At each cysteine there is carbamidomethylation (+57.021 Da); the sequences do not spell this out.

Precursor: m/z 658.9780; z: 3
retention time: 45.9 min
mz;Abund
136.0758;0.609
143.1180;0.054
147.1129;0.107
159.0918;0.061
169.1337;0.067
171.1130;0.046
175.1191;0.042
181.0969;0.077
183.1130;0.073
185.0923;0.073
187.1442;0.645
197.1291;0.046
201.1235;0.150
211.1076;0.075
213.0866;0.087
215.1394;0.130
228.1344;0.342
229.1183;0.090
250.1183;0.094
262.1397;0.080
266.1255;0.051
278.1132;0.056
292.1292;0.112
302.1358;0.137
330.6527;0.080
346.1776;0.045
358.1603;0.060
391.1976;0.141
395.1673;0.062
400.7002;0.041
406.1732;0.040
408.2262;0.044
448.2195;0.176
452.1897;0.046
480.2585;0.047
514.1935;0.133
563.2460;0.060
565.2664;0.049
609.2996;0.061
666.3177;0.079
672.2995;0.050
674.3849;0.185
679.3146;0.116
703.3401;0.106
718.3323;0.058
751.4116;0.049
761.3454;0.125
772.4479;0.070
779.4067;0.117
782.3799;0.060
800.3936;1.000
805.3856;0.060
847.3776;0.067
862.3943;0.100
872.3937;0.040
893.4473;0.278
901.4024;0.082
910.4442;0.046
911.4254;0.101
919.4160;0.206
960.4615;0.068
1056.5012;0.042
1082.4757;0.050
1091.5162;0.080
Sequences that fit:
1. TLGAHEGINYGTTPDWDK, 0.99
Chemical formula: C87H127N23O30 | Calculated mass: 1973.9119 Da | Matched intensity: 57% | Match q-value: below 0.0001 | From protein: Oxidoreductase, zinc-binding dehydrogenase family (MXAN_2314, Q1D9Y9) | Residues: 202-219 | Organism: Myxococcus xanthus | Precursor neutral mass: 1973.912 Da | Order taken from the database: T1-L2, G3-H5
Peak annotations: 136.0758 (imm Y), 143.1180 (internal-LG-CO), 147.1129 (y1), 159.0918 (imm W), 171.1130 (internal-LG), 185.0923 (internal-PD-CO), 187.1442 (a2), 197.1291 (b2-H2O), 213.0866 (internal-PD), 215.1394 (b2), 228.1344 (internal-IN), 250.1183 (internal-NY-CO), 262.1397 (y2), 266.1255 (internal-GAH), 278.1132 (internal-NY), 330.6527 (y5++), 391.1976 (internal-INY), 395.1673 (internal-GAHE), 448.2195 (y3), 480.2585 (b5), 514.1935 (internal-PDWD), 563.2460 (y4), 609.2996 (b6), 666.3177 (b7), 751.4116 (a8), 761.3454 (y6), 779.4067 (b8), 862.3943 (y7), 893.4473 (b9), 901.4024 (y8-H2O), 919.4160 (y8), 1056.5012 (b10), 1082.4757 (y9)

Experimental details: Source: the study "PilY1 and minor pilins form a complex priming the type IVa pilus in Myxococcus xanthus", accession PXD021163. The sample was obtained from Myxococcus xanthus DK 1622. The digest was prepared with trypsin. The instrument used was Q Exactive.